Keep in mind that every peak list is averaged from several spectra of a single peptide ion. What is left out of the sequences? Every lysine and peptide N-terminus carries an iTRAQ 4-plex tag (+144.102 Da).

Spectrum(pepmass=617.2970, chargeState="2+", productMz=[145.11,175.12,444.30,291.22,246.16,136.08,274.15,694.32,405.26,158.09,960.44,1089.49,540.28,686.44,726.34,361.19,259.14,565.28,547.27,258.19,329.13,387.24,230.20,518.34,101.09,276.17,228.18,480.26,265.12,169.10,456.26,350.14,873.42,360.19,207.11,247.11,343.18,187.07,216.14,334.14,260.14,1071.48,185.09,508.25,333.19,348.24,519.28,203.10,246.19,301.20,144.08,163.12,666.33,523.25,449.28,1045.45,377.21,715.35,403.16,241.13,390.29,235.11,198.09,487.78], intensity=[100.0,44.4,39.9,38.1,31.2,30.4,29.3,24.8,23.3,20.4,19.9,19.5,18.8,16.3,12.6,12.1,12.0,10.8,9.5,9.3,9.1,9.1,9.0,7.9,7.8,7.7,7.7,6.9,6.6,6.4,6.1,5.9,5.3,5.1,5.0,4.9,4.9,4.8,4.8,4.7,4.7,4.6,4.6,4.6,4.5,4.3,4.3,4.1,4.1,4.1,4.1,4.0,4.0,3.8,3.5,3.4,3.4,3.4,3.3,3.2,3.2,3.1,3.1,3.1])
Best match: ESFGEYTTR (0.99)
Molecular formula: C51[13C]3H80N13[15N]O19; Explained intensity: 64%; Source protein: Assimilatory sulfite reductase (ferredoxin), chloroplastic (SIR, Q9LZ66); Stretches of unproven order: none
Identified fragments:
  175.12 y1
  276.17 y2
  377.21 y3
  540.28 y4
  726.34 y6
  873.42 y7
  960.44 y8
  274.15 b1
  361.19 b2
  508.25 b3
  565.28 b4
  694.32 b5
  158.09 y1-NH3
  259.14 y2-NH3
  360.19 y3-NH3
  523.25 y4-NH3
  343.18 b2-H2O
  547.27 b4-H2O
  246.16 a1
  333.19 a2
  480.26 a3
  666.33 a5
  185.09 internal TT-H2O
  187.07 internal GE
  203.10 internal TT
  207.11 internal SF-CO
  235.11 internal SF
  247.11 internal YT-H2O
  265.12 internal YT
  334.14 internal FGE
  350.14 internal GEY
  136.08 immonium Y
  145.11 intact tag
  260.14 y2-NH3+i

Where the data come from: Species of origin: Arabidopsis thaliana. Precursors were fragmented using HCD.